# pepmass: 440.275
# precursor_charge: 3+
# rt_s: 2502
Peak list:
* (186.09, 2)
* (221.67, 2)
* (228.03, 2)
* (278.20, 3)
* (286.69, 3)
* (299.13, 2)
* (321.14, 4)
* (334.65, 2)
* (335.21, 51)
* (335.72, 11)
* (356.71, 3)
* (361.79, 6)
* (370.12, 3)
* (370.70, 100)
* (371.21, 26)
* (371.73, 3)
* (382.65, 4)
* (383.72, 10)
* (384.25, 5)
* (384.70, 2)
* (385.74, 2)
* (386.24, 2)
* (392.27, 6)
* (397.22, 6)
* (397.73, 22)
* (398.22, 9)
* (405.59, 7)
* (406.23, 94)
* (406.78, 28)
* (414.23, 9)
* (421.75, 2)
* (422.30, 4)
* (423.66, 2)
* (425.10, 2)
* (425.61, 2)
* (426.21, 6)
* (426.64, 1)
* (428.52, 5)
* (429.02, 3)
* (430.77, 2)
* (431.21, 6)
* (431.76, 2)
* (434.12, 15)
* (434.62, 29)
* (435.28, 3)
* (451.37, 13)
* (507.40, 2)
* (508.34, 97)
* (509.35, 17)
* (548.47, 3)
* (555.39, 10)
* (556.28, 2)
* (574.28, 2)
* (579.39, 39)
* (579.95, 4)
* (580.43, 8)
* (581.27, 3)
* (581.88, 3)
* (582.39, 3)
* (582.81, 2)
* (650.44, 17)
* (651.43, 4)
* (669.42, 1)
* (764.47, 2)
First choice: (tmtpro)-HLNAAGK(tmtpro)
Chance of being right: 0.99
Runners-up: nothing close
Intensity explained: 64%; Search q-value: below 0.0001; Protein: 4-carboxymuconolactone decarboxylase domain/alkylhydroperoxidase AhpD family core domain protein (KY5_3316c, A0A291QA64); Position in protein: 19-25; Precursor neutral mass: 1317.803 Da
What each peak is: 221.67 [b1^2] | 335.21 [b3^2] | 370.70 [b4^2] | 397.73 [b5-NH3^2 or b5-H2O^2] | 406.23 [b5^2] | 414.23 [a1] | 451.37 [y1] | 508.34 [y2] | 509.35 [y2+i] | 555.39 [b2] | 556.28 [b2+i] | 579.39 [y3] | 650.44 [y4] | 669.42 [b3] | 764.47 [y5]

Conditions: The sample comes from Streptomyces formicae. Sample conditions: material: whole-cell biomass; medium: SFM agar; time: 5 days growth. The peptides result from digestion with trypsin. Fragmentation: CID; instrument: Orbitrap Eclipse. MS2 resolution: low (0.5 m/z tolerance).